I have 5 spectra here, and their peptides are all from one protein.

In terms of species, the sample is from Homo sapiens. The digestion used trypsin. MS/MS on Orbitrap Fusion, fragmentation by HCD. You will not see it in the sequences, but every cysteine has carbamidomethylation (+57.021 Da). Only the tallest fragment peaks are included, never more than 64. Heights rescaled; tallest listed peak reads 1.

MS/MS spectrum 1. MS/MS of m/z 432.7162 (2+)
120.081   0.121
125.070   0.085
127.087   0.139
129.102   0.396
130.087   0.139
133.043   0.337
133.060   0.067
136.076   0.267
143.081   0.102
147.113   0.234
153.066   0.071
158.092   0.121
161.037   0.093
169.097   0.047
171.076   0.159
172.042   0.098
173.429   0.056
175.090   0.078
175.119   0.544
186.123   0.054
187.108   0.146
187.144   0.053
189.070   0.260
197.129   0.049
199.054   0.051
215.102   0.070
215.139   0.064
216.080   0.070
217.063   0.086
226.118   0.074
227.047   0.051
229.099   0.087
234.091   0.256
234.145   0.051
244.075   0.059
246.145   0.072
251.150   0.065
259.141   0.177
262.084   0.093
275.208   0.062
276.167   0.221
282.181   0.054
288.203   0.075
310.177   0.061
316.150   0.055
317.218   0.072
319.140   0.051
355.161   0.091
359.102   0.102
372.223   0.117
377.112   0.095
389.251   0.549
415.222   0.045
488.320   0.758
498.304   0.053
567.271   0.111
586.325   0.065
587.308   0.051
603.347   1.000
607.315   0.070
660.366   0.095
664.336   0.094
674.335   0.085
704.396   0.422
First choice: CTDVLTR, probability 99%
Annotated peaks: y5 at 603.347, y4 at 488.320, y3 at 389.251, y1 at 175.119, y6 at 704.396, a1 at 133.043, a2 at 234.091, y2 at 276.167, y2-NH3 at 259.141, internal DV-CO at 187.108, y1-NH3 at 158.092, y3-NH3 at 372.223, b3-H2O at 359.102, b3 at 377.112, b2 at 262.084, internal DV at 215.102, y5-NH3 at 586.325, internal LT at 215.139, b2-H2O at 244.075, internal TDV at 316.150, internal LT-CO at 187.144, internal LT-H2O at 197.129

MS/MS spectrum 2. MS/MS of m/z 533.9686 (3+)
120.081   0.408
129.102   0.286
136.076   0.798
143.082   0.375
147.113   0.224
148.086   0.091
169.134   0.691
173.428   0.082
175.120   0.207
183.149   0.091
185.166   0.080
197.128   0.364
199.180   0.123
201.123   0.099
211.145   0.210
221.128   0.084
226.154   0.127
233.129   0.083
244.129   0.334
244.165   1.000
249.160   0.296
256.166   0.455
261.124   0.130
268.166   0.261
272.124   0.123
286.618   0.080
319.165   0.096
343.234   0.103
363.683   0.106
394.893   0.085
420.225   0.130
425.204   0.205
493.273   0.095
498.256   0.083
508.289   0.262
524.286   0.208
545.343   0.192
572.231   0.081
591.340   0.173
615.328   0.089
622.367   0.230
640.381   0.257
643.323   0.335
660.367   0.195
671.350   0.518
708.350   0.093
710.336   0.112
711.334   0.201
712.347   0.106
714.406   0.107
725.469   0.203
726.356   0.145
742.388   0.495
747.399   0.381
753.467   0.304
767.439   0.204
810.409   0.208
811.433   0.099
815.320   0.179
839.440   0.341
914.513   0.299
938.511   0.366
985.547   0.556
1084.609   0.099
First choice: AALYPVAFSSHLVPK, probability 99%
Annotated peaks: y2 at 244.165, imm. Y at 136.076, y9 at 985.547, b3 at 256.166, imm. F at 120.081, b2 at 143.082, y8 at 914.513, y1-H2O at 129.102, internal PVA at 268.166, y1 at 147.113, y7 at 767.439, y11++ at 591.340, y2-H2O at 226.154, y3 at 343.234, y10 at 1084.609, y9++ at 493.273

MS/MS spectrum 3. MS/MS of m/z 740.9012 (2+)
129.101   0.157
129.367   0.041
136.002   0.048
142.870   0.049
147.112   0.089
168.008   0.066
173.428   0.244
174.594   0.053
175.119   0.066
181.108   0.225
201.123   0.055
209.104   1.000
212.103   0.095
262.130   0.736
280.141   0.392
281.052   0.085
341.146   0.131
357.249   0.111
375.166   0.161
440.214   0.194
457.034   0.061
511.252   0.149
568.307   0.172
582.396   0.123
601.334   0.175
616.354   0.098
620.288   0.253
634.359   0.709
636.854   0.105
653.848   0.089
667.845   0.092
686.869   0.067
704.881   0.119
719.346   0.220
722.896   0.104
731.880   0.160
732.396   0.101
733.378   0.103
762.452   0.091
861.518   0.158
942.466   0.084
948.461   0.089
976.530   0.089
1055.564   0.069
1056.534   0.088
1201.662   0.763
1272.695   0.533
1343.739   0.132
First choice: HAAPQDVKPNYLK, probability 99%
Annotated peaks: b2 at 209.104, y10 at 1201.662, b3-H2O at 262.130, y5 at 634.359, y11 at 1272.695, b3 at 280.141, b6 at 620.288, a2 at 181.108, b7 at 719.346, internal PQDV at 440.214, y10++ at 601.334, internal PQDVK at 568.307, internal PNY at 375.166, y7 at 861.518, y1-H2O at 129.101, y12 at 1343.739, internal PQD at 341.146, y11++ at 636.854, precursor-NH3++ at 732.396, internal PN at 212.103, b12++ at 667.845, y6 at 762.452, y1 at 147.112

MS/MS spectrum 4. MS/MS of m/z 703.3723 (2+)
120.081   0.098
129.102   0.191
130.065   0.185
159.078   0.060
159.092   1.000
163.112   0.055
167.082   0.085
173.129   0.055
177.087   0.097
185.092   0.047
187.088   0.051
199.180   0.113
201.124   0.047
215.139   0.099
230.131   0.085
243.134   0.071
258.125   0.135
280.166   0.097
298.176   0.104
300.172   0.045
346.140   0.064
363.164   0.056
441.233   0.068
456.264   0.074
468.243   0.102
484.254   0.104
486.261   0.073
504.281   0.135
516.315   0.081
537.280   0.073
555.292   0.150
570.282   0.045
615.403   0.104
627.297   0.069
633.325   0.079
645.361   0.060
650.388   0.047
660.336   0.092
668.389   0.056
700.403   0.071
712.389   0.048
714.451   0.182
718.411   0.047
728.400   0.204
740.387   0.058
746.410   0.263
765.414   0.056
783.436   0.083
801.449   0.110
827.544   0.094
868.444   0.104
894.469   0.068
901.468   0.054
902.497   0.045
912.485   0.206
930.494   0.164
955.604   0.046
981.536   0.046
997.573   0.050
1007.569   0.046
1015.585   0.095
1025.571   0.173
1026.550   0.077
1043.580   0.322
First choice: ELKDFLPSLWAS, probability 99%
Annotated peaks: imm. W at 159.092, b9 at 1043.580, b6 at 746.410, b8-H2O at 912.485, b6-H2O at 728.400, b9-H2O at 1025.571, b8 at 930.494, internal PSLWA at 555.292, internal WA at 258.125, internal LKDF at 504.281, internal LPS at 298.176, internal PSLW at 484.254, b4-H2O at 468.243, a2 at 215.139, imm. F at 120.081, y2 at 177.087, internal LPS-H2O at 280.166, a9 at 1015.585, y6 at 660.336, internal WA-CO at 230.131, internal PS-H2O at 167.082, b5 at 633.325, b9-NH3 at 1026.550, b4 at 486.261, b2 at 243.134, y2-H2O at 159.078, y3 at 363.164, internal SL-CO at 173.129, internal PS at 185.092, a6 at 718.411, internal SL at 201.124, internal LW at 300.172, a8 at 902.497

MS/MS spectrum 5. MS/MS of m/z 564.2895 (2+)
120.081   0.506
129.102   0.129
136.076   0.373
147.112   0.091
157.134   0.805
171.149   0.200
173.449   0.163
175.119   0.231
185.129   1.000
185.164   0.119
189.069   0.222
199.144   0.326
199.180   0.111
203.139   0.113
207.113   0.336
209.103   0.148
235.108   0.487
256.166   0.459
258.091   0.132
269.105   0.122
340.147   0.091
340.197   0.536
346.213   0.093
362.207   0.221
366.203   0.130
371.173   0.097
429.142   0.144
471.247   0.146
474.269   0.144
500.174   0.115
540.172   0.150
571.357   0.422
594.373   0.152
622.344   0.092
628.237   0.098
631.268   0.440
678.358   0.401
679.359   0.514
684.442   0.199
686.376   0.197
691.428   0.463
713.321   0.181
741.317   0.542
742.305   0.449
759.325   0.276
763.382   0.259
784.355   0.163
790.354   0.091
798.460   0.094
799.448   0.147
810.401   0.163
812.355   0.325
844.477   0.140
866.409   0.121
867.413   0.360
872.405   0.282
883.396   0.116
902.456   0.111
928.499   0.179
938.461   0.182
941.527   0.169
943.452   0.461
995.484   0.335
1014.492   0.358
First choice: IAALQCMHAL, probability 99%
Annotated peaks: b2 at 185.129, a2 at 157.134, y3 at 340.197, y8 at 943.452, b3 at 256.166, y6-NH3 at 742.305, y5 at 631.268, y9 at 1014.492, y7 at 872.405, y6 at 759.325, y4 at 471.247, internal CMHA at 500.174, y2 at 203.139

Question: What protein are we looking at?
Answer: MMS19 nucleotide excision repair protein homolog (MMS19, Q96T76).

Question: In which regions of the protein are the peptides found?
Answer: ELKDFLPSLWAS (293-304), AALYPVAFSSHLVPK (514-528), CTDVLTR (848-854), HAAPQDVKPNYLK (881-893), IAALQCMHAL (972-981).

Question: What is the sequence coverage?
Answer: covered=57; length=1030 residues; coverage=6%